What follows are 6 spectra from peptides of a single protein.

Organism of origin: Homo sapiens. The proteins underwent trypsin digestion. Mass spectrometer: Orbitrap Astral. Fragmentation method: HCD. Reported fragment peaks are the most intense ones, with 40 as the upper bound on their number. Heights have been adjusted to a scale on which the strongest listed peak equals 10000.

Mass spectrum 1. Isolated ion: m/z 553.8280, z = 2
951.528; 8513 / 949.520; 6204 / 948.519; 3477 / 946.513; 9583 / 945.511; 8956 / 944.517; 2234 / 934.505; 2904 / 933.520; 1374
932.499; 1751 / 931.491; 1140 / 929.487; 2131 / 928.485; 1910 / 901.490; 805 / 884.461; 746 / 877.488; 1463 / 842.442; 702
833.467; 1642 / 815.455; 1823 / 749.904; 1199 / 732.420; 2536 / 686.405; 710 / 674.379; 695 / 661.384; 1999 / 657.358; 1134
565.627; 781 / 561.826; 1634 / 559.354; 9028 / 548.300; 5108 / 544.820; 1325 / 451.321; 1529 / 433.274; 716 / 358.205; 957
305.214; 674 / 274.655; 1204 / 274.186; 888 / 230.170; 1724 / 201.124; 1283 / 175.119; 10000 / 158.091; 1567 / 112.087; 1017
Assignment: (tmtpro)-QDLATVR, high, 99%
Annotated peaks:
175.119,y1
559.354,y5
548.300,b2
732.420,b4
661.384,b3
815.455,b5-18
833.467,b5
158.091,y1-17
544.820,p-18(2+)
657.358,y6-17
112.087,imm. R-17
358.205,y3-17
274.186,y2
433.274,b1
674.379,y6
305.214,whole tag

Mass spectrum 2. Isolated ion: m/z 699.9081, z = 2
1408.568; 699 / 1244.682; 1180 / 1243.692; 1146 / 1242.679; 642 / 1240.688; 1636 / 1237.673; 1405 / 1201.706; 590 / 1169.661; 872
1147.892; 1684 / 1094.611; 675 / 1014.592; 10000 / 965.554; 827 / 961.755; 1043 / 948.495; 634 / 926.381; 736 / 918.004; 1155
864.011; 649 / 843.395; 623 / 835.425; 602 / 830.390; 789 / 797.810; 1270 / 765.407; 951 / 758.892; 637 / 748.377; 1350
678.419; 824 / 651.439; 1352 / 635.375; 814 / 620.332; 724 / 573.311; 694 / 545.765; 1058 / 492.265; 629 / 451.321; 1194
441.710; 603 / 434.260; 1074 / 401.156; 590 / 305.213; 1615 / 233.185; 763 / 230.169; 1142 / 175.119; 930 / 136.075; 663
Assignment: (tmtpro)-EEGQSLK(tmtpro), fairly high, 95%
Annotated peaks:
305.213,whole tag
651.439,y3
748.377,b4
451.321,y1
434.260,b1
965.554,y6
620.332,b3
948.495,b6
835.425,b5

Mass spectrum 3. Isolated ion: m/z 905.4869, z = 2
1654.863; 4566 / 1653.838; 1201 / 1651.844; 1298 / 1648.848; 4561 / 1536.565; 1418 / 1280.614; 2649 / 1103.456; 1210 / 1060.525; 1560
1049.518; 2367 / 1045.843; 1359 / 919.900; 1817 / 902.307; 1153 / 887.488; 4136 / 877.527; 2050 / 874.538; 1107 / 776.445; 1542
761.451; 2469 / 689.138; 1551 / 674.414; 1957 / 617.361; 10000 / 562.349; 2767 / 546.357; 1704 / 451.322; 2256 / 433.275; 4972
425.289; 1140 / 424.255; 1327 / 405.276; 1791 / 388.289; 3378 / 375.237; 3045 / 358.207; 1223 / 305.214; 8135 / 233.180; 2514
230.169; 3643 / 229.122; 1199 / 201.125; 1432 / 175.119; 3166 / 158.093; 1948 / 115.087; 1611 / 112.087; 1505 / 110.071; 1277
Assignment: (tmtpro)-QLQSLTCDLESLR, high, 99%
Annotated peaks:
617.361,y5
305.214,whole tag
433.275,b1
175.119,y1
375.237,y3
761.451,b4
1049.518,y9
674.414,b3
158.093,y1-17
405.276,a1
546.357,b2
112.087,imm. R-17
358.207,y3-17
874.538,b5

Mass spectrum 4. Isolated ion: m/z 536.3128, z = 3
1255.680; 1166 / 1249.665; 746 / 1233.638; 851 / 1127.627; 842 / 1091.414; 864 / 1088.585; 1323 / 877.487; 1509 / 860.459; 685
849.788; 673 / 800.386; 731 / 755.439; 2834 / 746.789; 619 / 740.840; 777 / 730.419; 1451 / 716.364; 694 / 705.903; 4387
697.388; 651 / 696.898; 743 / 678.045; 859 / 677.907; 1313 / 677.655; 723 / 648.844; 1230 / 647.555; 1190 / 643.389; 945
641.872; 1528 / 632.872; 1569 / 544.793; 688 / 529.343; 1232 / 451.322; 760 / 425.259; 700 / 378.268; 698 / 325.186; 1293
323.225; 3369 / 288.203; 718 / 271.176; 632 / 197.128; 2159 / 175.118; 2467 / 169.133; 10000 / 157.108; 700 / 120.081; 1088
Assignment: (tmtpro)-PVQTFSNLQIR, high, 99%
Annotated peaks:
175.118,y1
877.487,y7
730.419,y6
1088.585,y9-18
529.343,y4
120.081,imm. F
643.389,y5
288.203,y2
157.108,y1-18
544.793,y9-18(2+)
860.459,y7-17
271.176,y2-17

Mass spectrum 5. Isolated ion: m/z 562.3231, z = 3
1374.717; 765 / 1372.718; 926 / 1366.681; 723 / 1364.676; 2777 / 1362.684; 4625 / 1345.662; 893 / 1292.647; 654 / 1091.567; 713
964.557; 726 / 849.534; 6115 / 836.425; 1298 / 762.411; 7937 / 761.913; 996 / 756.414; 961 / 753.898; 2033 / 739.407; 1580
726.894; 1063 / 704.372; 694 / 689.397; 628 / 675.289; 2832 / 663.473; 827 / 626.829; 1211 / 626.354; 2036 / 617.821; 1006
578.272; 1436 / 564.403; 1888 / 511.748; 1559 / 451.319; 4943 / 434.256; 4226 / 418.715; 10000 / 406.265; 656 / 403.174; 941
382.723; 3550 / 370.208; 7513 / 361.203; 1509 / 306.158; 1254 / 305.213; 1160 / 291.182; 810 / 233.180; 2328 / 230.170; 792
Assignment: (tmtpro)-EMRDGEVIK(tmtpro), high, 99%
Annotated peaks:
418.715,b4(2+)
849.534,y5
451.319,y1
434.256,b1
626.354,y8(2+)
564.403,y2
511.748,b6(2+)
361.203,b3(2+)
836.425,b4
305.213,whole tag
617.821,b8(2+)
403.174,MRD internal
663.473,y3
964.557,y6
704.372,b3-17
406.265,a1

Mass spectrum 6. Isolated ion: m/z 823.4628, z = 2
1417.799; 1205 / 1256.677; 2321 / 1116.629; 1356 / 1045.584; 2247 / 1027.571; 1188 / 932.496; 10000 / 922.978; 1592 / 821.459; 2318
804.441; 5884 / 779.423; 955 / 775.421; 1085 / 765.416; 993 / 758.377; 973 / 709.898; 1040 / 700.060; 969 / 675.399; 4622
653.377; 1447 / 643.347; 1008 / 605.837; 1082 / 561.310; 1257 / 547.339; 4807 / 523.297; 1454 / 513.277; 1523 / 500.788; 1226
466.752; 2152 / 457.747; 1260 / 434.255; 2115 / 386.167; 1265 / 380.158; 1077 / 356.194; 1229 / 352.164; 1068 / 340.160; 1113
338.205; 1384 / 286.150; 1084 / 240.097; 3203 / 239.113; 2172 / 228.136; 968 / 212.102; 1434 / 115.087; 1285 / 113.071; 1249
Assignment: (tmtpro)-ELQEQLARQQV, high, 99%
Annotated peaks:
932.496,b5
804.441,b4
547.339,b2
675.399,b3
1045.584,b6
434.255,b1
513.277,y4-17
1116.629,b7
386.167,QEQ internal
356.194,y3-18
1027.571,b6-18
228.136,y2-18

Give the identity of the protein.
Glial fibrillary acidic protein (GFAP, P14136).

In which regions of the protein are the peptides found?
QDLATVR (146-152), ELQEQLARQQV (210-220), QLQSLTCDLESLR (288-300), EEGQSLK (333-339), PVQTFSNLQIR (380-390), EMRDGEVIK (414-422).

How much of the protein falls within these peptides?
Sequence coverage is 13% (58 of 432 residues).